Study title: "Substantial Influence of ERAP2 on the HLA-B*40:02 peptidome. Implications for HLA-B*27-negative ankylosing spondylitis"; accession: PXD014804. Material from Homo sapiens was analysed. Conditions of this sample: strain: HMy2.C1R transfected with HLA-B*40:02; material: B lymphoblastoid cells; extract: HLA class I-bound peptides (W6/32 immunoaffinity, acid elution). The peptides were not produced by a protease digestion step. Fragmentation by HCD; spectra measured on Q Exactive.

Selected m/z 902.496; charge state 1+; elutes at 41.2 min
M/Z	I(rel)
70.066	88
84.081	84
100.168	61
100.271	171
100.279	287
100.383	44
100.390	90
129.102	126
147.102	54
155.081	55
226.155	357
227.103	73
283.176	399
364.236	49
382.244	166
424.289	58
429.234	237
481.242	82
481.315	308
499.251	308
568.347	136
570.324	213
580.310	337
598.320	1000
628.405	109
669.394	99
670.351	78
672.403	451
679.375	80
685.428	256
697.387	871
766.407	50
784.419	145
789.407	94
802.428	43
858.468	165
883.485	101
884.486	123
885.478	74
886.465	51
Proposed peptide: TESPVRTL [fairly confident]
PTMs: none | Molecular formula: C38H67N11O14 | Theoretical neutral mass: 901.4869 Da | Explained intensity: 14% | Cleavages seen: 2 of 7 | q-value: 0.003 | From protein: Peptidyl-prolyl cis-trans isomerase FKBP11 (FKBP11, Q9NYL4) | Neutral mass: 901.489 Da | Order taken from the database: T1-E2, S3-R6, T7-L8
Ion assignments: 672.403 is y6, 784.419 is y7-NH3, 568.347 is y5-NH3, 884.486 is precursor-H2O, 70.066 is P immonium, 670.351 is b6, 885.478 is precursor-NH3